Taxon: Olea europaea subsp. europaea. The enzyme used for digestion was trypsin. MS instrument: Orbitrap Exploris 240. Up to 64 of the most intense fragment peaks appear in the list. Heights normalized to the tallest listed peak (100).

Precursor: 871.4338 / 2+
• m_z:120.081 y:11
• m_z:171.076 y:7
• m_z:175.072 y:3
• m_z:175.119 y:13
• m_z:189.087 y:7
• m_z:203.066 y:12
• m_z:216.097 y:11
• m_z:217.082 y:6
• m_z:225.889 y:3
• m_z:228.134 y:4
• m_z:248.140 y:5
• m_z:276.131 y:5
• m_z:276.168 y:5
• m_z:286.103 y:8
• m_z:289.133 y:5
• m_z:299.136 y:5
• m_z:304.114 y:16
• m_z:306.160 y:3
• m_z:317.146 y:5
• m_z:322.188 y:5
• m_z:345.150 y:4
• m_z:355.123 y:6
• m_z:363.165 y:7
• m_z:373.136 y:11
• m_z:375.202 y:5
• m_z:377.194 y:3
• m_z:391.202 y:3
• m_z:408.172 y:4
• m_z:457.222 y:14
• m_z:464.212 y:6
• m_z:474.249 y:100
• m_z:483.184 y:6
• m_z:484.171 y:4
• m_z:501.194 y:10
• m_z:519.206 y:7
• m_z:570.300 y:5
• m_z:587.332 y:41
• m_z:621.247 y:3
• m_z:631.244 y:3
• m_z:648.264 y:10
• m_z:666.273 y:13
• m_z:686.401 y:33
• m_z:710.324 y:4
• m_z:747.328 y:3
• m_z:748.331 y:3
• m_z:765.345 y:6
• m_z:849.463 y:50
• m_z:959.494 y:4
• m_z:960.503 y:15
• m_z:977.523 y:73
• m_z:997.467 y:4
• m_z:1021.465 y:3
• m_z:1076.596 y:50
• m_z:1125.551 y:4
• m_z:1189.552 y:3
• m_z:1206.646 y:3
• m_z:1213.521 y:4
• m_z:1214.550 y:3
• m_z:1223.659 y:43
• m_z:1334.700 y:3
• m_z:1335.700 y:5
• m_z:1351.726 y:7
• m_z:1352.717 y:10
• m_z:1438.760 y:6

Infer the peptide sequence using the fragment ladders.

Neutral mass 1740.853 Da (precursor m/z 871.4338, 2+).

From the C-terminus, the y series, with water plus one proton (19.018) as its origin:
y1 175.119: +156.101 = R
y2 306.160: +131.041 = M
y3 377.194: +71.034 = A
y4 474.249: +97.055 = P
y5 587.332: +113.083 = L/I
y6 686.401: +99.069 = V
y7 849.463: +163.062 = Y
y8 977.523: +128.060 = Q
y9 1076.596: +99.073 = V
y10 1223.659: +147.063 = F
y11 1351.726: +128.067 = Q
y12 1438.760: +87.034 = S
Between the last y ion and the whole peptide (MH+): 303.10 = a gap of unknown composition

Reading from the N-terminal end, the b series starts at a proton (1.007):
b2 203.066: +202.059 = a gap consistent with A + M, or D + S
b3 304.114: +101.048 = T
b5 519.206: +215.092 = a gap consistent with N + T, or Q + S
b6 666.273: +147.067 = F
b7 765.345: +99.072 = V

So far the sequence reads [202.059]TSQFVQYVLPAMR, with masses in place of the unread parts. Read L as L or I.

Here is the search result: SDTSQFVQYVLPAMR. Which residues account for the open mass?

The gap of 202.059 is SD, calculated 202.059.
Peptide mass: 1740.851 Da (calculated).

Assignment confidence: 99%
Marked peaks: immonium F = 120.081; internal TS-18 = 171.076; a2 = 175.072; y1 = 175.119; internal TS = 189.087; b2 = 203.066; internal SQ = 216.097; internal DT = 217.082; internal VQ = 228.134; b3-18 = 286.103; y2-17 = 289.133; internal TSQ-18 = 299.136; b3 = 304.114; y2 = 306.160; internal TSQ = 317.146; internal SQF = 363.165; b4-18 = 373.136; internal QFV = 375.202; y3 = 377.194; y4-17 = 457.222; internal TSQF = 464.212; y4 = 474.249; b5-18 = 501.194; b5 = 519.206; y5-17 = 570.300; y5 = 587.332; b6-18 = 648.264; b6 = 666.273; y6 = 686.401; b7-18 = 747.328; b7 = 765.345; y7 = 849.463; y8-17 = 960.503; y8 = 977.523; y9 = 1076.596; y10-17 = 1206.646; y10 = 1223.659; y11-17 = 1334.700; y11-17 iso1 = 1335.700; y11 = 1351.726; y12 = 1438.760